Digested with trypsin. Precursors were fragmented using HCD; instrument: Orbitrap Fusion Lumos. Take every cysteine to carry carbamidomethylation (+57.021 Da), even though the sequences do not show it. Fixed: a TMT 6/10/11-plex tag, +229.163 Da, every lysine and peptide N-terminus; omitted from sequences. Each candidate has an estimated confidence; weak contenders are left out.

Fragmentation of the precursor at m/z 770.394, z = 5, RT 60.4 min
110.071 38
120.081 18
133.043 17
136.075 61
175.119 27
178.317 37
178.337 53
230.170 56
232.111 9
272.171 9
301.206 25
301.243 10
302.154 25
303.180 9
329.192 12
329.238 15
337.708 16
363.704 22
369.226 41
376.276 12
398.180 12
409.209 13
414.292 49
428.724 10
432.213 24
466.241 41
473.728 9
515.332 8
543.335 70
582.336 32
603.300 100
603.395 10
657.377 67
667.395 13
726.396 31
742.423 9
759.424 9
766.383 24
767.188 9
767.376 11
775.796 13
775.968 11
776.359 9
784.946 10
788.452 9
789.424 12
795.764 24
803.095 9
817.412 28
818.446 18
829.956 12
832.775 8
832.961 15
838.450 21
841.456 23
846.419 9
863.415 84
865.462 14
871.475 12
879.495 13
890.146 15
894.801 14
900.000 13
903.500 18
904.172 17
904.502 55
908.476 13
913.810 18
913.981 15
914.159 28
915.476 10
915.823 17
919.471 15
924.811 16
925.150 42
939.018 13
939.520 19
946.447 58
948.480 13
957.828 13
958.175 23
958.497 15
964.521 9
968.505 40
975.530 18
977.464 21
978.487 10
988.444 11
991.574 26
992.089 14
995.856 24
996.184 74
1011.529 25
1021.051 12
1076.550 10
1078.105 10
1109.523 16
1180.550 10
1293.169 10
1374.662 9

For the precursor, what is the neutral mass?
Take the m/z, subtract 1.00728, multiply what remains by 5, and you get 3846.934 Da.

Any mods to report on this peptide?
No reportable modification.

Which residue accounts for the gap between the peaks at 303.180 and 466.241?
Gap: 163.061 | Match: tyrosine (Y) | Residue mass: 163.063

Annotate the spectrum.
175.119 → y(1) +R
303.180 → y(2) +Q
466.241 → y(3) +Y
603.300 → y(4) +H
302.154 → y(4)++
863.415 → y(6) +PY
432.213 → y(6)++
977.464 → y(7) +N
803.095 → y(15)+++
890.146 → y(17)+++ +FN
913.810 → y(18)+++ +A
301.206 → b(1) +A
414.292 → b(2) +I
543.335 → b(3) +E
657.377 → b(4) +N
817.412 → b(5) +C
946.447 → b(6) +E
1109.523 → b(7) +Y
1180.550 → b(8) +A
838.450 → b(15)+++
871.475 → b(16)+++ +V
924.811 → b(17)+++ +C
957.828 → b(18)+++ +V
995.856 → b(19)+++ +N
515.332 → a(3)
398.180 → internal-PYH
110.071 → immonium H
120.081 → immonium F
133.043 → immonium C(cam)
136.075 → immonium Y
230.170 → whole tag
925.150 → b(17)+++ M+1
996.184 → b(19)+++ M+1

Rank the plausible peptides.
AIENCEYAFNLKKDEVCVNPYHYQR (very high)

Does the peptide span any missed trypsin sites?
n = 2; after K12 and K13.

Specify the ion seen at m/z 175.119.
m/z 175.119 is due to y(1), that is, the last residue (R), charge 1+.

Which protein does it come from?
Mothers against decapentaplegic homolog 2 (SMAD2, Q15796), residues 145 to 169.